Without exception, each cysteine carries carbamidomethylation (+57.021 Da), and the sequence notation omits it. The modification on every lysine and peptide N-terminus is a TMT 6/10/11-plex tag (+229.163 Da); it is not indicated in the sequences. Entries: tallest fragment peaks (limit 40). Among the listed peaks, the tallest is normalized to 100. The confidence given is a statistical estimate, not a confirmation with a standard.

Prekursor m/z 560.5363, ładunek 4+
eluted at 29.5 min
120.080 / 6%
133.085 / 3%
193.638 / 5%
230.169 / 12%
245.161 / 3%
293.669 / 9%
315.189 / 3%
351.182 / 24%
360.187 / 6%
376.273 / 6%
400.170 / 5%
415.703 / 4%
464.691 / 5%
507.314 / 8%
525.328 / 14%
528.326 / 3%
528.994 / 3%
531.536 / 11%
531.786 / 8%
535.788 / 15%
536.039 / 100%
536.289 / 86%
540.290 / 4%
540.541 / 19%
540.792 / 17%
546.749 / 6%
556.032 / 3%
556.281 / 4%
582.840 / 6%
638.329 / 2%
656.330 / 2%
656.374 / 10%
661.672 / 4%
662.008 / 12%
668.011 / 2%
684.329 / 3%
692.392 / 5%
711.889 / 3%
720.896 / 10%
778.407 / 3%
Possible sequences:
  RMS(ph)DEFDKGQMK | 99%
PTMs: phosphorylation on S3 | Molecular formula: C84[13C]12H159N21[15N]3O30PS2 | Theoretical neutral mass: 2238.1147 Da | Matched intensity: 73% | Cleavages seen: 9 of 11 | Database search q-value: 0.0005 | Protein match: BCL2 associated agonist of cell death b isoform X1 (badb, A0AC58G053) | Protein positions: 101-112 | Organism: Danio rerio | Observed mass: 2238.116 Da | Order taken from the database: M2-S3, G9-Q10
Annotation: Imm-F = 120.080; b1^2 = 193.638; cleaved tag = 230.169; b3-H3PO4^2 = 293.669; b4-H3PO4^2 = 351.182; y1 = 376.273; b4^2 = 400.170; b5-H3PO4^2 = 415.703; b5^2 = 464.691; y2 = 507.314; y5^2 = 525.328; prec-H3PO4^4 = 536.039; prec-H3PO4^4 M+1 = 536.289; b7-H3PO4^2 = 546.749; prec-H2O^4 = 556.032; prec-NH3^4 = 556.281; y6^2 = 582.840; y7^2 = 656.374; y4 = 692.392; y8-H2O^2 = 711.889; y8^2 = 720.896; y9^2 = 778.407

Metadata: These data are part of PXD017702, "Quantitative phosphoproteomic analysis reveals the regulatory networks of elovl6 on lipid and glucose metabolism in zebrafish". The sample was sourced from Danio rerio. Sample details: material: liver; extract: IMAC phosphopeptide enrichment; tmt mix: wild type and elovl6 knockout livers. Peptides were generated by digestion with trypsin. Acquisition: HCD on Q Exactive Plus.